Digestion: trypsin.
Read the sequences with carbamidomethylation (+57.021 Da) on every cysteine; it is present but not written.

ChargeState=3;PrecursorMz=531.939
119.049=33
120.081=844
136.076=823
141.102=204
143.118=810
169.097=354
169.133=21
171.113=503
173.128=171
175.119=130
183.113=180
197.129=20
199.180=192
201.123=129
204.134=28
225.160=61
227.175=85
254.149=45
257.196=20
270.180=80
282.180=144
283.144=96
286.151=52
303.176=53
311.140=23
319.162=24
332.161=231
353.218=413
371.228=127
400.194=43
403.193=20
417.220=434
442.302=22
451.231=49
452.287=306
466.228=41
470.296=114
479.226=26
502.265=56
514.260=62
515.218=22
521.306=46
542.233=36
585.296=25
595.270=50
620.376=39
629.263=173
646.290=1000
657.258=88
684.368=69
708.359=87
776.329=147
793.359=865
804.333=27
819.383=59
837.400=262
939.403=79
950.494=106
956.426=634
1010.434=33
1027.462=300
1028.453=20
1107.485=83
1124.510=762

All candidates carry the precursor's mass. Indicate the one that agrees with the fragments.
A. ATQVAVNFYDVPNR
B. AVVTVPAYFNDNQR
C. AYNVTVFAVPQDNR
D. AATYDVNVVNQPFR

Answer: B
Ion types: b and y; matched: 2 for A, 12 for B, 1 for C and 1 for D.

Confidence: almost certain, 99%
Peak annotations:
120.08  imm F
136.08  imm Y
141.10  internal PA-CO
143.12  a2
169.10  internal PA
169.13  internal VP-CO
171.11  b2
173.13  internal VT-CO
175.12  y1
183.11  internal VT-H2O
197.13  internal VP
201.12  internal VT
270.18  b3
283.14  internal YF-CO
286.15  y2-NH3
303.18  y2
311.14  internal YF
332.16  internal PAY
353.22  b4-H2O
371.23  b4
400.19  y3-NH3
417.22  y3
442.30  a5
452.29  b5-H2O
470.30  b5
479.23  internal PAYF
515.22  y4-NH3
620.38  b7-H2O
629.26  y5-NH3
646.29  y5
776.33  y6-NH3
793.36  y6
956.43  y7
1010.43  y8-NH3
1027.46  y8
1107.49  y9-NH3
1124.51  y9